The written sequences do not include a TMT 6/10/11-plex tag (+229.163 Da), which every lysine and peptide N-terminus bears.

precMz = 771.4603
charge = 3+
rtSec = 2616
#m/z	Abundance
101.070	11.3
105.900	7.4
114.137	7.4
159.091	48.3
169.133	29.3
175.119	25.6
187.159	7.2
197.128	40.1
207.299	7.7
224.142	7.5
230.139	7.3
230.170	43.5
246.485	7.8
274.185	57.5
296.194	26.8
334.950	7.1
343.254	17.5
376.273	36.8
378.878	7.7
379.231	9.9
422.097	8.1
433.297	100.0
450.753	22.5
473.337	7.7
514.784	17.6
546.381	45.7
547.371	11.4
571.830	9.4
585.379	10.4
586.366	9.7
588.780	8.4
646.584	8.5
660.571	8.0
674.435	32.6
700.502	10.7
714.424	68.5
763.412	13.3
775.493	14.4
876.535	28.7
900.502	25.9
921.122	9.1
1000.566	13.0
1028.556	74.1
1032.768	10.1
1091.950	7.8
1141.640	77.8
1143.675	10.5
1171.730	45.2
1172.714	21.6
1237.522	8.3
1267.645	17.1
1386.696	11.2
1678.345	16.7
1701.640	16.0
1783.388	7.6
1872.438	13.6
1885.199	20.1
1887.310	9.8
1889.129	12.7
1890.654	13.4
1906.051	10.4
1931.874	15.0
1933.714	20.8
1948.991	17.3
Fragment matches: [(376.273, "y1 +K"), (433.297, "y2 +G"), (546.381, "y3 +L"), (674.435, "y4 +Q"), (775.493, "y5 +T"), (876.535, "y6 +T"), (1171.730, "y9 +PVV"), (586.366, "y9²⁺"), (343.254, "b1 +L"), (585.379, "b3 +IE"), (714.424, "b4 +E"), (900.502, "b5 +W"), (1028.556, "b6 +Q"), (1141.640, "b7 +I"), (1000.566, "a6"), (169.133, "int(PV-CO)"), (197.128, "int(PV)"), (296.194, "int(PVV)"), (101.070, "Q immonium"), (159.091, "W immonium"), (230.170, "tag ion")]
Possible peptides:
- LIEEWQIPVVTTQLGK (prob. 0.90)
Formula: C102[13C]8H180N22[15N]2O29; Precursor error: +1.5 ppm; Explained intensity: 59%; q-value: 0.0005; Measured neutral mass: 2311.359 Da; Residues the ladder does not order: I2-E3, P8-V10

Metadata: Cleavage enzyme: trypsin. Fragmentation was carried out by HCD.